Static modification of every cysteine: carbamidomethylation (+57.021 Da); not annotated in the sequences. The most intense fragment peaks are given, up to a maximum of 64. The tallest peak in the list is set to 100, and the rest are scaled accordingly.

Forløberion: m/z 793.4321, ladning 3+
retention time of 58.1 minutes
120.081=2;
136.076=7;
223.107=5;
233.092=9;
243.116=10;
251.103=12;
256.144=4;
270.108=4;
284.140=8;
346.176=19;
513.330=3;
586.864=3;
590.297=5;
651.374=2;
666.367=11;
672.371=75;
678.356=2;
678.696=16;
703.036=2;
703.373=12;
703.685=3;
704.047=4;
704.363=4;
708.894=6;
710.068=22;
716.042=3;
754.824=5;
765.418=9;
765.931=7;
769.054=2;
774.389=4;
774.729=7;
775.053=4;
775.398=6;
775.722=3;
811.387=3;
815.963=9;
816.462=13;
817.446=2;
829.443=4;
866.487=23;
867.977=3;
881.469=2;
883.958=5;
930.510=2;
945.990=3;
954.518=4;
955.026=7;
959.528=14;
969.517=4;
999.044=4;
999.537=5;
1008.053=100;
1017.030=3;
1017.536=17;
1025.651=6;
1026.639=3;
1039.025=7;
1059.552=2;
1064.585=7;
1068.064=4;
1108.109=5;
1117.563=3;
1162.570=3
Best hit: YSLPWTTLDEFPLTRLGQLK
Confidence: 99%
Competing matches: none close
PTMs: none
Precursor error: +2.6 ppm
Measured neutral mass: 2377.274 Da
Peak labels:
120.081: imm(F)
136.076: imm(Y)
223.107: a2
233.092: b2-H2O
251.103: b2
256.144: internal-PW-CO
284.140: internal-PW
346.176: b3-H2O
513.330: y9(2+)
586.864: y10(2+)
651.374: y11(2+)
672.371: y17(3+)
708.894: y12(2+)
710.068: y18(3+)
815.963: y14(2+)
816.462: y14(2+)+i
866.487: y15(2+)
959.528: y16(2+)
999.044: y17-H2O(2+)
999.537: y17-NH3(2+)
1008.053: y17(2+)
1025.651: y9
1064.585: y18(2+)
1108.109: y19(2+)

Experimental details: Precursor fragmentation: HCD. Sample: chemically synthesised peptides.